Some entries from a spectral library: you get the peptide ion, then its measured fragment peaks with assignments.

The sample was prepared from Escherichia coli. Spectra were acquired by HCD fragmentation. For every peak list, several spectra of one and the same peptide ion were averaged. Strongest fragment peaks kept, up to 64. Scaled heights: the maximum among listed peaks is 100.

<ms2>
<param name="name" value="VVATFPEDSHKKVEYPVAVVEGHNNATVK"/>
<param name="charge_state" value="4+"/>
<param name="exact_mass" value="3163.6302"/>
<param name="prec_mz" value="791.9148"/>
<ions>
<p mz="221.130" intensity="15"/>
<p mz="246.183" intensity="11" ann="y2"/>
<p mz="254.152" intensity="11"/>
<p mz="268.168" intensity="9" ann="internal PVA"/>
<p mz="302.152" intensity="18"/>
<p mz="314.173" intensity="12"/>
<p mz="353.221" intensity="19" ann="b4-H2O"/>
<p mz="371.232" intensity="15" ann="b4"/>
<p mz="401.221" intensity="11"/>
<p mz="500.289" intensity="12" ann="b5-H2O"/>
<p mz="534.779" intensity="12" ann="y10 2+"/>
<p mz="607.303" intensity="14"/>
<p mz="646.356" intensity="13" ann="y6"/>
<p mz="662.596" intensity="13"/>
<p mz="662.847" intensity="17"/>
<p mz="663.098" intensity="14"/>
<p mz="699.614" intensity="12"/>
<p mz="705.362" intensity="14"/>
<p mz="717.893" intensity="29" ann="y14 2+"/>
<p mz="740.879" intensity="18"/>
<p mz="766.878" intensity="12"/>
<p mz="783.411" intensity="24" ann="y7"/>
<p mz="799.427" intensity="13" ann="y15 2+"/>
<p mz="839.947" intensity="12"/>
<p mz="840.441" intensity="55" ann="y8"/>
<p mz="863.948" intensity="15" ann="y16 2+"/>
<p mz="864.943" intensity="18"/>
<p mz="877.456" intensity="14"/>
<p mz="883.133" intensity="100" ann="y24 3+"/>
<p mz="900.458" intensity="15"/>
<p mz="904.466" intensity="13"/>
<p mz="913.482" intensity="12" ann="y17 2+"/>
<p mz="932.153" intensity="32" ann="y25 3+"/>
<p mz="949.993" intensity="18"/>
<p mz="951.477" intensity="12" ann="y9-H2O"/>
<p mz="965.833" intensity="25" ann="y26 3+"/>
<p mz="970.484" intensity="24"/>
<p mz="977.525" intensity="14" ann="y18 2+"/>
<p mz="983.505" intensity="15"/>
<p mz="989.513" intensity="73" ann="y27 3+"/>
<p mz="999.527" intensity="13" ann="b18 2+"/>
<p mz="1069.553" intensity="26"/>
<p mz="1167.618" intensity="27" ann="y11"/>
<p mz="1238.659" intensity="33" ann="y12"/>
<p mz="1324.187" intensity="13" ann="y24 2+"/>
<p mz="1434.778" intensity="21" ann="y14"/>
</ions>
</ms2>
Confidence: 0.99